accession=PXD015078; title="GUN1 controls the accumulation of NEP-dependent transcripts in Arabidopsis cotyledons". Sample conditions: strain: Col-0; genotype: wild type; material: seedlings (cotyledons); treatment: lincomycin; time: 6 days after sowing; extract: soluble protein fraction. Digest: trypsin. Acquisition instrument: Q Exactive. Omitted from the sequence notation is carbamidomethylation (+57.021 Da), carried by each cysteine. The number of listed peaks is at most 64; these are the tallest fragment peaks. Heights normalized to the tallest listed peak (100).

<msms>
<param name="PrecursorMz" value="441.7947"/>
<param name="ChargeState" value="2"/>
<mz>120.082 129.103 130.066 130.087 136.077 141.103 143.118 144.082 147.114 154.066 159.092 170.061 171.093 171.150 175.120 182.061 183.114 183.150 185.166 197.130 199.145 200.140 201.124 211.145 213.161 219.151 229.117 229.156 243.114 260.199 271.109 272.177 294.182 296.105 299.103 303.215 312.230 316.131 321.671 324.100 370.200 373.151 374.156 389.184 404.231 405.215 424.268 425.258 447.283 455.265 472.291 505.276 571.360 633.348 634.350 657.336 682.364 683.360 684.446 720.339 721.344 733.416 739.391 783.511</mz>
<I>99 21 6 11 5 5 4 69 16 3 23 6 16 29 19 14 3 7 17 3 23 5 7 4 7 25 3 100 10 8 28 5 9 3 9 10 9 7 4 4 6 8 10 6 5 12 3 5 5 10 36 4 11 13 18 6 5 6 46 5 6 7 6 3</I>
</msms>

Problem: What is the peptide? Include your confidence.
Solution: VVLVPSIR
ID confidence: 0.99

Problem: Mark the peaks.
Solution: y6 = 684.446, y4 = 472.291, a2 = 171.150, b2 = 199.145, y1 = 175.120, y5 = 571.360, y4-NH3 = 455.265, b3 = 312.230, y7 = 783.511

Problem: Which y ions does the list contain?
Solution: y1, y4, y5, y6 and y7.

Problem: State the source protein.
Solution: DNA polymerase alpha subunit B (Q9FXC8), residues 460 to 467; it is shared, with other genes numbering 5.

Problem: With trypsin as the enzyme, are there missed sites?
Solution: The peptide contains none.